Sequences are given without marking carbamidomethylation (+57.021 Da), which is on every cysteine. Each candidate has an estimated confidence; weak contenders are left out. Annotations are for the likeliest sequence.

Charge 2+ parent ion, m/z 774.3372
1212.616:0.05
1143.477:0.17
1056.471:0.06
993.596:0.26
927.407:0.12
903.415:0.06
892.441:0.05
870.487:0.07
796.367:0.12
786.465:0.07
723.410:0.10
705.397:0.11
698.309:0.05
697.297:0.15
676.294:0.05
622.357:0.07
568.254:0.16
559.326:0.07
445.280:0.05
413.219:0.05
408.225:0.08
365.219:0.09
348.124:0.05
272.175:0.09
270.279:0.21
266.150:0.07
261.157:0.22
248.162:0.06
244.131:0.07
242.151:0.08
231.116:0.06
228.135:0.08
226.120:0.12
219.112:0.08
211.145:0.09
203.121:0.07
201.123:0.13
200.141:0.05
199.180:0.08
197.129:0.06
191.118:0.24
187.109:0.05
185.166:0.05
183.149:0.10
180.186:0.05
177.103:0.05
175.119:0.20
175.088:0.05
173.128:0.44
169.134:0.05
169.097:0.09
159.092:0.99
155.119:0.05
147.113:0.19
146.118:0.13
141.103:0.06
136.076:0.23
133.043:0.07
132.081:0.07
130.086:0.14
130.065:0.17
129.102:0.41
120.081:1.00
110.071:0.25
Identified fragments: 120.081 [immonium F]; 129.102 [y1-H2O]; 130.086 [y1-NH3]; 133.043 [immonium C(cam)]; 147.113 [y1]; 159.092 [immonium W]; 191.118 [a2]; 203.121 [int MV-CO]; 219.112 [b2]; 231.116 [int MV]; 244.131 [y2-NH3]; 261.157 [y2]; 348.124 [int SEM]; 408.225 [y3]; 568.254 [y4]; 697.297 [y5]; 796.367 [y6]; 927.407 [y7]; 1143.477 [y9]
Rank 1: AFWSEMVECFNK [very strong]
Modified residues: only the fixed ones; Formula: C70H98N16O20S2; Monoisotopic mass: 1546.6585 Da; Explained intensity: 50%; Backbone bonds with an ion: 9 of 11; Protein match: Heteroous nuclear ribonucleoprotein L (HNRNPL, G1U3I5); Species: Oryctolagus cuniculus; Precursor neutral mass: 1546.660 Da

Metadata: Taxon: Oryctolagus cuniculus. Experimental condition: material: brain-derived extracellular vesicles. Digest: trypsin. Tandem mass spectra were obtained on Orbitrap Exploris 240.